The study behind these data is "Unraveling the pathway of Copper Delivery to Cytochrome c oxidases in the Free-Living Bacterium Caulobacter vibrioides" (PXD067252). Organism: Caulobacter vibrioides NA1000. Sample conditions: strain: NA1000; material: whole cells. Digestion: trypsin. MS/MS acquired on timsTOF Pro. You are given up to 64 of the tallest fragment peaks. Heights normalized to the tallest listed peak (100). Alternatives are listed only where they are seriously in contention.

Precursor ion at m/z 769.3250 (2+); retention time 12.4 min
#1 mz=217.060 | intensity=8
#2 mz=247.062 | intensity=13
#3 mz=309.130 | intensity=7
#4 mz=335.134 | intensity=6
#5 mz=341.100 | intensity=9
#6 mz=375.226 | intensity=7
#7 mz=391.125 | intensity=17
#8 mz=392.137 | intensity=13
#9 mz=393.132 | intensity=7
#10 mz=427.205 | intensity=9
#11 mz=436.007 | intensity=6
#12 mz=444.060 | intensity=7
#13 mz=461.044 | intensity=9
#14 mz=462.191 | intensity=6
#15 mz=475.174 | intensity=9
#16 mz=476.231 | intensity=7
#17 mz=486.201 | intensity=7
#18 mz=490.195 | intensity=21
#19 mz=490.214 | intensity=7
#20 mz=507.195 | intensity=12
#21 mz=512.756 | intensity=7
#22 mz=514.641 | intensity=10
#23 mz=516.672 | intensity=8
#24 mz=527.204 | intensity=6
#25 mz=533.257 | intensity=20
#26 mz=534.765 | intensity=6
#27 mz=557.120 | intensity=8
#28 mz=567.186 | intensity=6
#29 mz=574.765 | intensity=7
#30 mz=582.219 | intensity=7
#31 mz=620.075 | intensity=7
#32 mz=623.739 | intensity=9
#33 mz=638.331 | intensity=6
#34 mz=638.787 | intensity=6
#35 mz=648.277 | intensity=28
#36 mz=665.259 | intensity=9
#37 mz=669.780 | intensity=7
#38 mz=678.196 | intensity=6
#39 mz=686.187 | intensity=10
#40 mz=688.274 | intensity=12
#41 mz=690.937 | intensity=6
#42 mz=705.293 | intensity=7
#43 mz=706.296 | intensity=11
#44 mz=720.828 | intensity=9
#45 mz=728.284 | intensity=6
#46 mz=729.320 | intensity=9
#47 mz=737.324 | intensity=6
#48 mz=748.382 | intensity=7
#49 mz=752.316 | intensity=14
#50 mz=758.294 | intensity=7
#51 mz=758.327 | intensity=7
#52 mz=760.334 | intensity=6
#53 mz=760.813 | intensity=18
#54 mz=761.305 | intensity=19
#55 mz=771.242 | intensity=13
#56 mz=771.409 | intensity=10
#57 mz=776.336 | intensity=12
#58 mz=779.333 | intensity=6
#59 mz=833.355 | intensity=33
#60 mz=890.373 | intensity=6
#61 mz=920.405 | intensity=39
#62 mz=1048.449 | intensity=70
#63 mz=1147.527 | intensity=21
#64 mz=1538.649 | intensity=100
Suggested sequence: M(+15.99)NEVQSGQN(+0.98)GEEAK
Estimated probability: 0.99
Lower-ranked matches: none close
Modifications: oxidation on M1 and deamidation on N9
Calculated monoisotopic mass: 1536.6362 Da
Error: -0.5 ppm
Matched intensity: 41%
Cleavages seen: 9 of 13
Taxon: Caulobacter vibrioides
Measured neutral mass: 1536.635 Da
Labelled peaks:
- y4, 476.231
- y5 +G, 533.257
- y6 +N(+0.98), 648.277
- y7 +Q, 776.336
- y8 +G, 833.355
- y9 +S, 920.405
- y10 +Q, 1048.449
- y11 +V, 1147.527
- y12++ +E, 638.787
- b3 +M(+15.99)NE, 391.125
- b4 +V, 490.195
- b6 +QS, 705.293
- b8 +GQ, 890.373
- y7-H2O, 758.327
- b6-NH3, 688.274
- precursor-CH4SO++, 737.324
- precursor-H2O++, 760.334
- precursor-NH3++, 760.813